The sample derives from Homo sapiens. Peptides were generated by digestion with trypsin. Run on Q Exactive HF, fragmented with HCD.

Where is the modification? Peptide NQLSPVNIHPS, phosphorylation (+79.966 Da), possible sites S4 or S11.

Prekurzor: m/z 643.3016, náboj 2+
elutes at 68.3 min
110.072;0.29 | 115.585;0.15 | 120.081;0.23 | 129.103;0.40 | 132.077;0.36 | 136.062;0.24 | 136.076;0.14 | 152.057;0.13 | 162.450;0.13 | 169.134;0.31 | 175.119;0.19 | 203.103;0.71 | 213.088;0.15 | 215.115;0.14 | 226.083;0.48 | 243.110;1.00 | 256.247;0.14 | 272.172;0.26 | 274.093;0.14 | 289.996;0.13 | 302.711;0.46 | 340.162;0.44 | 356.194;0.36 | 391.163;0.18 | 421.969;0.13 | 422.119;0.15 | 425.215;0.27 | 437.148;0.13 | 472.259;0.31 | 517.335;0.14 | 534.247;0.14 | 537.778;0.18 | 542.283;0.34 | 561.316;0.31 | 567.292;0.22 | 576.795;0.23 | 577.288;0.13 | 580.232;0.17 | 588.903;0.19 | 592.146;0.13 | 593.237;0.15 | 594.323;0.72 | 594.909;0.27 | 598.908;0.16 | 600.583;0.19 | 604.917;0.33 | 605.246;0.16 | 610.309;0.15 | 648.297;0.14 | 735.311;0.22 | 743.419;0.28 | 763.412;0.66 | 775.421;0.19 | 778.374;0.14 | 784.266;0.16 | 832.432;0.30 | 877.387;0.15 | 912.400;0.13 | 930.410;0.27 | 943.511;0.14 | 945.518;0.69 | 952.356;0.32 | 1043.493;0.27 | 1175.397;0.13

The modification is placed on S4, which gives NQLS[Phospho]PVNIHPS. The signal assigned to y2 at 203.103, y3 at 340.162 and y7 at 763.412 is compatible with S4 and not with S11.

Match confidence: confident, 99%
Fragment annotation: 110.072 -> imm H, 203.103 -> y2, 215.115 -> a2, 226.083 -> b2-NH3, 243.110 -> b2, 340.162 -> y3, 356.194 -> b3, 425.215 -> b4-H3PO4, 561.316 -> internal PVNIH, 567.292 -> y5, 763.412 -> y7, 832.432 -> y8-H3PO4, 912.400 -> y8-H2O, 930.410 -> y8, 945.518 -> y9-H3PO4, 1043.493 -> y9